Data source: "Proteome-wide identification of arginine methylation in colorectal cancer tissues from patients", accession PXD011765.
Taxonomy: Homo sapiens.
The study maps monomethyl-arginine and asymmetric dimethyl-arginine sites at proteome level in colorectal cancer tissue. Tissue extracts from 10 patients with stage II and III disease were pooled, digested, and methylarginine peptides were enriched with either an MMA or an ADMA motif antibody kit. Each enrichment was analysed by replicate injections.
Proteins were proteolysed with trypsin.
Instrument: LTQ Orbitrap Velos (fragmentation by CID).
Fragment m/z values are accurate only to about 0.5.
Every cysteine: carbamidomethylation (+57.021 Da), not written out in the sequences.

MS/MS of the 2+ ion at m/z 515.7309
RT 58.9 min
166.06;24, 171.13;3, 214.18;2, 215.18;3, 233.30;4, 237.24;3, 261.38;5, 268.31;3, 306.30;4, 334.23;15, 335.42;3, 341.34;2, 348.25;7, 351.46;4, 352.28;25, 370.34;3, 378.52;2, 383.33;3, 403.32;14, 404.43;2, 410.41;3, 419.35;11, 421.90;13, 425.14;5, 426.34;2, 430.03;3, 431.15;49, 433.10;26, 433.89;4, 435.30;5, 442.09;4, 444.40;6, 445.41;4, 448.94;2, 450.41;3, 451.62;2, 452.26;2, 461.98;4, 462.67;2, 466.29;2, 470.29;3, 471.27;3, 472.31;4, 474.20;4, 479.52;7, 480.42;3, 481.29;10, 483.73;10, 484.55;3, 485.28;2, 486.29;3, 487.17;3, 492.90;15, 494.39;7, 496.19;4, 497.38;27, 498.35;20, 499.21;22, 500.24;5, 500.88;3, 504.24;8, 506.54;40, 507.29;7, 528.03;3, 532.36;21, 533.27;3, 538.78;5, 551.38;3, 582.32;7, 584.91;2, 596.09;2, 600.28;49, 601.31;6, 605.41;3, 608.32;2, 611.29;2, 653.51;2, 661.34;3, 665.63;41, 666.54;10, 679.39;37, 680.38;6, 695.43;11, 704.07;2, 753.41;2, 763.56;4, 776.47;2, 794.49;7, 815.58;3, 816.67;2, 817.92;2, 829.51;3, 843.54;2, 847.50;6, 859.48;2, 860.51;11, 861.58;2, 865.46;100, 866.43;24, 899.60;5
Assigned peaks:
166.06,y(1)+ +F
237.24,y(2)+ +A
352.28,y(3)+ +D
499.21,y(4)+ +M(+15.99)
600.28,y(5)+ +T
860.51,y(7)+ +PY
171.13,b(2)+ +GL
268.31,b(3)+ +P
431.15,b(4)+ +Y
532.36,b(5)+ +T
679.39,b(6)+ +M(+15.99)
794.49,b(7)+ +D
865.46,b(8)+ +A
334.23,y(3)-H2O+
481.29,y(4)-H2O+
582.32,y(5)-H2O+
661.34,b(6)-H2O+
776.47,b(7)-H2O+
847.50,b(8)-H2O+
403.32,a(4)+
506.54,precursor-H2O++
500.24,y(4)+ isotope
533.27,b(5)+ isotope
601.31,y(5)+ isotope
680.38,b(6)+ isotope
861.58,y(7)+ isotope
866.43,b(8)+ isotope
Putative IDs:
* GLPYTM(+15.99)DAF | near certain, 99%
Modifications: oxidation on M6; Molecular formula: C47H67N9O15S; Calculated mass: 1029.4477 Da; Backbone bonds with an ion: 7 of 8; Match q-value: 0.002; Species: Homo sapiens; Neutral mass: 1029.447 Da; Termini: one end was not made by the enzyme